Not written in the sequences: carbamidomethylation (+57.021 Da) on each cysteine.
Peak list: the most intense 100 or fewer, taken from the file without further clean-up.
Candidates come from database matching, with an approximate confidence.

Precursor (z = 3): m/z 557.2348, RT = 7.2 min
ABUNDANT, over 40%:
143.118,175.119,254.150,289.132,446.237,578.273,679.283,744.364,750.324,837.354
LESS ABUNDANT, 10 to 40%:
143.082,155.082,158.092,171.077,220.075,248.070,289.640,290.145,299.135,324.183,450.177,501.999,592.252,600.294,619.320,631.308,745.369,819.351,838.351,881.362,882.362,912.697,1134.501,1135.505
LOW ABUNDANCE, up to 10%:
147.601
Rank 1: CSCKPGVMGDKCDR (confidence 0.99)
Modifications: only the fixed ones | Molecular formula: C63H108N22O23S4 | Precursor mass error: -0.9 ppm | Explained intensity: 44% | Bond coverage: 8 of 13 | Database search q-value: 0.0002 | From protein: Laminin subunit gamma-1 (LAMC1, P11047) | Taxon: Homo sapiens | Neutral mass: 1668.683 Da
Peaks accounted for: y1 = 175.12, y6 = 750.32, y4 = 578.27, PGV internal = 254.15, y3 = 450.18, y7 = 881.36, a2 = 220.08, b2 = 248.07, y7 isotope = 882.36, y2 = 290.15, y10 = 1134.50, y10 isotope = 1135.51, y4++ = 289.64, y1-NH3 = 158.09

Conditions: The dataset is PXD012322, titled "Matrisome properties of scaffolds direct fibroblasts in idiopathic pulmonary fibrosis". Taxon: Homo sapiens. Conditions of this sample: clinical group: healthy. Peptides were generated by digestion with trypsin. Mass spectrometer Q Exactive, fragmentation HCD.